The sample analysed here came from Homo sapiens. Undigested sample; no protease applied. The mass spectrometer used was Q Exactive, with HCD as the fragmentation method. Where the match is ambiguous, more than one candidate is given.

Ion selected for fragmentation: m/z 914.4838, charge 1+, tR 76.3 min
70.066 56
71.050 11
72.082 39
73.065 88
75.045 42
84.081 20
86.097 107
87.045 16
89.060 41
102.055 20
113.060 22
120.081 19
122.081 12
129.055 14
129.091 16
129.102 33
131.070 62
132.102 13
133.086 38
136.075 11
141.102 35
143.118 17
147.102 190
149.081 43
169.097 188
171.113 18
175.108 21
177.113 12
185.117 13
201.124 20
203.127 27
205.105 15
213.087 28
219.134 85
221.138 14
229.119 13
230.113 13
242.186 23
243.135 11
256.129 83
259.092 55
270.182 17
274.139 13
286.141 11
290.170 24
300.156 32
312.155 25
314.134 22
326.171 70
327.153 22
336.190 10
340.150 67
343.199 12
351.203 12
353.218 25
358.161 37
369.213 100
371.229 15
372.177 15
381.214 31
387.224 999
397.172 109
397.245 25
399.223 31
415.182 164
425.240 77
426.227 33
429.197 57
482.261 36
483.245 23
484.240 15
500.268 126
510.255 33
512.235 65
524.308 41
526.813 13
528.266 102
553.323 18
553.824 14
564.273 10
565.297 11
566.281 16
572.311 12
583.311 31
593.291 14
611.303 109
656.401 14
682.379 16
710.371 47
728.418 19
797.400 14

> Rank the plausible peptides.
EEVGIPASL (very strong, 99%)

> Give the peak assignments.
y4: 387.224
int PA: 169.097
b4: 415.182
a5: 500.268
b4-H2O: 397.172
L/I immonium: 86.097
b5: 528.266
y4-H2O: 369.213
y2: 219.134
int PAS: 256.129
P immonium: 70.066
b2: 259.092
V immonium: 72.082
b3: 358.161
int PA-CO: 141.102
b5-H2O: 510.255
int EVGI: 399.223
y3: 290.170
y2-H2O: 201.124
a1: 102.055
int GI: 171.113
int VGI: 270.182
int GI-CO: 143.118
y7: 656.401
y1: 132.102
int EV: 229.119
int EVG: 286.141

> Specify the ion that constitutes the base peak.
m/z 387.224 is labelled y4, which refers to the last 4 residues (PASL), charge 1+.

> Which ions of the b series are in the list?
b2, b3, b4 and b5.